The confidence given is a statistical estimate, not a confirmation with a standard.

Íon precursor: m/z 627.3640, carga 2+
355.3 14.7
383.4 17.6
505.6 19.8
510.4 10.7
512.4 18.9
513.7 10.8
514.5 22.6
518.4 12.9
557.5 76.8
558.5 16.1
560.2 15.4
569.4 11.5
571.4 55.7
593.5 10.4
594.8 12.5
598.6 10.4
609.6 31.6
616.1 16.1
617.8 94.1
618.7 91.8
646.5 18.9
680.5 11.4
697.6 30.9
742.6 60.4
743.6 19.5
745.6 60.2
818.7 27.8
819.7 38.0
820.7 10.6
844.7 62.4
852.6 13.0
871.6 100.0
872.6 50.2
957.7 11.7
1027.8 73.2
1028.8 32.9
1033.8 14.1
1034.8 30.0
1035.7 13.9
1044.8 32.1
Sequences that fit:
1. LIGVEGQPTAIR, probability 0.90
Modified residues: none
Molecular formula: C55H96N16O17
Calculated monoisotopic mass: 1252.7139 Da
Mass error: -0.4 ppm
Explained intensity: 45%
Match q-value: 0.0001
Protein match: Protoporphyrinogen oxidase (SELMODRAFT_271323, D8S5L9)
Species: Selaginella moellendorffii
Fragment matches: y5 (557.5), y7 (742.6), y8 (871.6), y10 (1027.8), y10++ (514.5), b4 (383.4), b5 (512.4), b6 (569.4), b7 (697.6), y10-H2O++ (505.6), b7-NH3 (680.5), a4 (355.3), y5 isotope (558.5), y7 isotope (743.6), y8 isotope (872.6), y10 isotope (1028.8)

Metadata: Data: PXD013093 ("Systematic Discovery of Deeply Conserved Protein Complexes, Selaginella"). The sample originates from Selaginella moellendorffii. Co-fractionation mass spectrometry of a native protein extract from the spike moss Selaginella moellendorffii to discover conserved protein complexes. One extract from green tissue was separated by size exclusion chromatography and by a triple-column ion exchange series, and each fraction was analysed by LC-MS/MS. Digestion: trypsin. The data come from Orbitrap Fusion Lumos. Fragment tolerance: 0.5 m/z.